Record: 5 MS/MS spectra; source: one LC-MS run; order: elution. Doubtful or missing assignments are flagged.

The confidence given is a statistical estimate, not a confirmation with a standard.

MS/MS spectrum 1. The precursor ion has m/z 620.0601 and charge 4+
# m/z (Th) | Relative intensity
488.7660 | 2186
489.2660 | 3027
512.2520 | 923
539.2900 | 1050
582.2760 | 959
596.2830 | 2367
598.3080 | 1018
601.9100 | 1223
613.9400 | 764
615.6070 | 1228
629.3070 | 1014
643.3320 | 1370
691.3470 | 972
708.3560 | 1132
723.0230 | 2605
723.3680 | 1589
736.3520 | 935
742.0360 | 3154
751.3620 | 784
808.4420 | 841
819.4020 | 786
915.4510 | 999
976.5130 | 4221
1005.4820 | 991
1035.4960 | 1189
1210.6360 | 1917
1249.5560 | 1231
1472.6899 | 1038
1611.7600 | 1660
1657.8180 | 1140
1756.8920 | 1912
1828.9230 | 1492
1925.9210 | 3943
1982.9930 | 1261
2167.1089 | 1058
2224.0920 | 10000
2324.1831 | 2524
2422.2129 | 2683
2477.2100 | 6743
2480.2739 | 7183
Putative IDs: {"GPVGPSGPP[Oxidation]GKDGTSGHP[Oxidation]GPIGPP[Oxidation]GPR": 0.30}
Labelled peaks:
* 488.7660 = y10++
* 539.2900 = y5
* 708.3560 = y15++
* 723.0230 = y23+++
* 742.0360 = y24+++
* 751.3620 = b17++
* 819.4020 = b10
* 976.5130 = y10
* 1035.4960 = y22++
* 1828.9230 = y19
* 1925.9210 = y20
* 1982.9930 = y21
* 2224.0920 = y24
* 2477.2100 = precursor

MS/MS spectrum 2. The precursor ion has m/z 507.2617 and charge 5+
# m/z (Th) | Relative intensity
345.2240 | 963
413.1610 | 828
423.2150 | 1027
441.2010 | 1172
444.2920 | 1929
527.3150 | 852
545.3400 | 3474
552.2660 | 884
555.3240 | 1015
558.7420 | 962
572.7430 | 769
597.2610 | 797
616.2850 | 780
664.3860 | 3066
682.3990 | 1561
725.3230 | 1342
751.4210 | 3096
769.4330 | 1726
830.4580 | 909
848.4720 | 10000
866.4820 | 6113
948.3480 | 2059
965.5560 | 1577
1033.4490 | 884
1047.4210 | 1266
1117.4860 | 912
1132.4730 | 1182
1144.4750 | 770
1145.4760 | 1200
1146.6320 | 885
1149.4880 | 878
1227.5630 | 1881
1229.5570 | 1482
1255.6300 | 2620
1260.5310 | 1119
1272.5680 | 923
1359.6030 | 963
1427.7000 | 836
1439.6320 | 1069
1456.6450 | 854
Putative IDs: {"KPVDEYKDC[Carbamidomethyl]HLAQ[Ammonia-loss]VPSHTVVAR": 0.35}
Labelled peaks:
* 345.2240 = y3
* 441.2010 = int(PVDE)
* 444.2920 = y4
* 545.3400 = y5
* 552.2660 = b5-NH3
* 664.3860 = y6-H2O
* 682.3990 = y6
* 751.4210 = y7-H2O
* 769.4330 = y7
* 848.4720 = y8-H2O
* 866.4820 = y8
* 965.5560 = y9
* 1272.5680 = b10

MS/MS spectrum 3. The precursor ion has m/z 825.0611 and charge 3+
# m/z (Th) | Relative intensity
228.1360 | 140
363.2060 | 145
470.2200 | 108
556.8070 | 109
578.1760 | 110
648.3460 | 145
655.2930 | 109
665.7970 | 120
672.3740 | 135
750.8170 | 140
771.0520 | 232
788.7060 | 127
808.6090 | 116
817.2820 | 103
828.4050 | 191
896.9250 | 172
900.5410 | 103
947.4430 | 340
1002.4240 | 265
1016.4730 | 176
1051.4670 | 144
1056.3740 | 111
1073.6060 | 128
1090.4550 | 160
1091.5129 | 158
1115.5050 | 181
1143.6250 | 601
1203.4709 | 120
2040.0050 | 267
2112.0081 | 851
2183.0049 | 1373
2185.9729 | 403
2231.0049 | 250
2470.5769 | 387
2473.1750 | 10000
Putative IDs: {"YKAAFTEC[Carbamidomethyl]C[Carbamidomethyl]QAAD[Carbamidomethyl]KAAC[Carbamidomethyl]LLPK": 0.35}
Labelled peaks:
* 363.2060 = b3
* 900.5410 = y8
* 1002.4240 = b17++
* 1091.5129 = y19++
* 1115.5050 = b19++
* 1143.6250 = y10
* 2473.1750 = precursor

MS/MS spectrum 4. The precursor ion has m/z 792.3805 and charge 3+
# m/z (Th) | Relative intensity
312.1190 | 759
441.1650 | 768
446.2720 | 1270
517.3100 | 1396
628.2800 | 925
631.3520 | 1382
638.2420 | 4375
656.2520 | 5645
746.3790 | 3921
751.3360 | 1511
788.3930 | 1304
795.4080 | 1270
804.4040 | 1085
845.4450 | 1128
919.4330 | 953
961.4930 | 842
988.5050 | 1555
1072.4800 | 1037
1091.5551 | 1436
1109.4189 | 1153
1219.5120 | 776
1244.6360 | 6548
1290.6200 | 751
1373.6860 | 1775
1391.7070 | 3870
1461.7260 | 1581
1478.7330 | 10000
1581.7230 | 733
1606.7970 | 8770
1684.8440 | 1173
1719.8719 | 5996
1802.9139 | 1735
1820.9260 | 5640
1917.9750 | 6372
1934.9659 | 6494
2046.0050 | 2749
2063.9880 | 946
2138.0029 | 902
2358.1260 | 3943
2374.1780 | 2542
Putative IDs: {"EEAENT[Dehydrated]LQSFRQDVDNASLAR": 0.40, "E[Dehydrated]EAENTLQSFRQDVDNASLAR": 0.15, "EE[Dehydrated]AENTLQSFRQDVDNASLAR": 0.15, "EEAE[Dehydrated]NTLQSFRQDVDNASLAR": 0.15}
Localization is not certain.
Labelled peaks, assuming the first:
* 312.1190 = b3-H2O
* 441.1650 = b4-H2O
* 446.2720 = y4
* 517.3100 = y5
* 631.3520 = y6
* 638.2420 = b6-H2O
* 656.2520 = b6
* 746.3790 = y7
* 845.4450 = y8
* 1244.6360 = y11
* 1373.6860 = y12-H2O
* 1391.7070 = y12
* 1478.7330 = y13
* 1606.7970 = y14
* 1719.8719 = y15
* 1802.9139 = y16
* 2046.0050 = y18

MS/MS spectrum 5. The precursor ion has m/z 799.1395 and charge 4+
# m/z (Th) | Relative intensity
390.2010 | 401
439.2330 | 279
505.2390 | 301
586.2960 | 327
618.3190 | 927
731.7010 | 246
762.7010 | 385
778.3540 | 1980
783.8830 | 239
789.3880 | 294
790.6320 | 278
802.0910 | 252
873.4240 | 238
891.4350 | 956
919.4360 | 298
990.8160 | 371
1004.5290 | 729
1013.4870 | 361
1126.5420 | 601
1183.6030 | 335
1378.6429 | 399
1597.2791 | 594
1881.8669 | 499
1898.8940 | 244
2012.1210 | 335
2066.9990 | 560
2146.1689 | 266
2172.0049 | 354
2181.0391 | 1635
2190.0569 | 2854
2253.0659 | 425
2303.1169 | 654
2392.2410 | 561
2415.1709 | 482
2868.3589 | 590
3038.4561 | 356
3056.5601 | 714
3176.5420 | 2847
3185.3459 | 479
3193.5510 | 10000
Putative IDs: {"HSTIFENLANK[Carbamidomethyl]ADRDQYELLC[Carbamidomethyl]LDNTR": 0.25}
Labelled peaks:
* 390.2010 = int(IFE)
* 439.2330 = b4
* 505.2390 = y4
* 586.2960 = b5
* 618.3190 = y5
* 778.3540 = y6
* 873.4240 = y7-H2O
* 891.4350 = y7
* 1004.5290 = y8
* 1013.4870 = b9
* 1126.5420 = y18++
* 1597.2791 = precursor++
* 1881.8669 = y15
* 2066.9990 = y16
* 2172.0049 = b18-H2O
* 2181.0391 = y17
* 2190.0569 = b18
* 2303.1169 = b19
* 2868.3589 = y23
* 3038.4561 = y25-H2O
* 3193.5510 = precursor

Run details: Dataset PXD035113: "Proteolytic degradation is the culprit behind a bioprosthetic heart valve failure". Source organism: Homo sapiens. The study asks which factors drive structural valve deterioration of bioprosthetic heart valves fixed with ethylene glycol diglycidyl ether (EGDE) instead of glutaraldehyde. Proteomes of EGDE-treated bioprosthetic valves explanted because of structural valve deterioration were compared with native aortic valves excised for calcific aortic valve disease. The proteins underwent trypsin digestion. Data acquired on maXis.